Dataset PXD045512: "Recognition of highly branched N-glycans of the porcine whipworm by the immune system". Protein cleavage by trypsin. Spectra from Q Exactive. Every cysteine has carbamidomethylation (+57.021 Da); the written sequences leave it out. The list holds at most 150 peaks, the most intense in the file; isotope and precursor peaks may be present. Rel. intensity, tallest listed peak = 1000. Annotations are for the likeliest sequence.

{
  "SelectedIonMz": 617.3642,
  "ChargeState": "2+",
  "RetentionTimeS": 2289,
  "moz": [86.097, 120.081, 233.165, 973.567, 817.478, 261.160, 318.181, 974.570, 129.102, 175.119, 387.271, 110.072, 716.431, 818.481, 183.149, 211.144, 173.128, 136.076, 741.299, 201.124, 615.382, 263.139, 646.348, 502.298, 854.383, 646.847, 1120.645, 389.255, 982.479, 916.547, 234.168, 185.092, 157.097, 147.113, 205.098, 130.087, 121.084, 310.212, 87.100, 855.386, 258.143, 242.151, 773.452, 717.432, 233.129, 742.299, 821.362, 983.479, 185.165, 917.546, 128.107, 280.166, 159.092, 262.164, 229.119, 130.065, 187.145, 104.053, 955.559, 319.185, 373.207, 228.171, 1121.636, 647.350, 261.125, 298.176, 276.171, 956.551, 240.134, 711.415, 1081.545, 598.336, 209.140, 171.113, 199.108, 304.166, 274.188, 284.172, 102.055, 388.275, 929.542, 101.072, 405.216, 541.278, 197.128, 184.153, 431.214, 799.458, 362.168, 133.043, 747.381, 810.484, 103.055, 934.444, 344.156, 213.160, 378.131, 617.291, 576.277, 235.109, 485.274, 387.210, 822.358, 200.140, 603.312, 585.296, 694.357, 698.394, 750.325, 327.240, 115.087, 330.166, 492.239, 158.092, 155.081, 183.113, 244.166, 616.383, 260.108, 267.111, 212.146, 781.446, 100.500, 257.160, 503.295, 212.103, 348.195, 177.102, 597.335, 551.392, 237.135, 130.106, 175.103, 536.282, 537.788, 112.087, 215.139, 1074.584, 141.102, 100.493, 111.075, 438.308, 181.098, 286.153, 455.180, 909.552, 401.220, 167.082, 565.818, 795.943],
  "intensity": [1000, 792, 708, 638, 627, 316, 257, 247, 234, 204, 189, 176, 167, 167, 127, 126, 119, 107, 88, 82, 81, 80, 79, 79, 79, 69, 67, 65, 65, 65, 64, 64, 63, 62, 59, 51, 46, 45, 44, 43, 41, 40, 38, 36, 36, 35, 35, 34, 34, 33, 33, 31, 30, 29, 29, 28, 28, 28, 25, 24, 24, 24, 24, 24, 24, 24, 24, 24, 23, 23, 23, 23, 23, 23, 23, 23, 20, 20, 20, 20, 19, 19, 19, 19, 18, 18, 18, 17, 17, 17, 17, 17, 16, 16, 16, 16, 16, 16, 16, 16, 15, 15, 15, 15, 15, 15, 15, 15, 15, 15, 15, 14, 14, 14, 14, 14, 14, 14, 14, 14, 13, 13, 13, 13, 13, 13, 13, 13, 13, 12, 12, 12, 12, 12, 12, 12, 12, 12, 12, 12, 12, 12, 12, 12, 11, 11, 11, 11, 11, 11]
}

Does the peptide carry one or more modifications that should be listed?
None.

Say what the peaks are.
immonium L/I (86.097); immonium L/I isotope (87.100); immonium R-NH3 (112.087); immonium F (120.081); immonium F isotope (121.084); internal GV-CO (129.102); internal GV-CO isotope (130.106); internal GV (157.097); y(1)-NH3 (158.092); internal VT-CO (173.128); y(1) (175.119); internal FG-CO (177.102); internal VT-H2O (183.113); internal LV-CO (185.165); internal TL-CO (187.145); internal TL-H2O (197.128); internal VT (201.124); internal FG (205.098); internal LV (213.160); internal TL (215.139); internal LD (229.119); a(2) (233.165); a(2) isotope (234.168); internal GVT-H2O (240.134); y(2)-NH3 (257.160); internal GVT (258.143); b(2) (261.160); b(2) isotope (262.164); y(2) (274.188); internal FGV (304.166); b(3) (318.181); b(3) isotope (319.185); internal TLD (330.166); y(3) (387.271); y(3) isotope (388.275); internal FGVT (405.216); internal TTLD (431.214); y(4)-NH3 (485.274); y(4) (502.298); y(5) (615.382); y(5) isotope (616.383); y(6) (716.431); y(6) isotope (717.432); y(7) (817.478); y(7) isotope (818.481); y(8) (916.547); y(8) isotope (917.546); y(9)-H2O (955.559); y(9) (973.567); y(9) isotope (974.570); y(10) (1120.645)

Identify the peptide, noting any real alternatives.
LFGVTTLDLVR
Confidence: confident

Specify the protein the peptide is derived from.
Malate dehydrogenase, mitochondrial (M514_02872, A0A085NAX5), residues 333 to 343; the same sequence is also encoded elsewhere (other genes: 1).

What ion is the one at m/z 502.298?
m/z: 502.298 | Ion: y(4) | Description: the last 4 residues (DLVR), charge 1+

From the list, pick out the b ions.
b2 and b3.

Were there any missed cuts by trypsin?
Count: 0.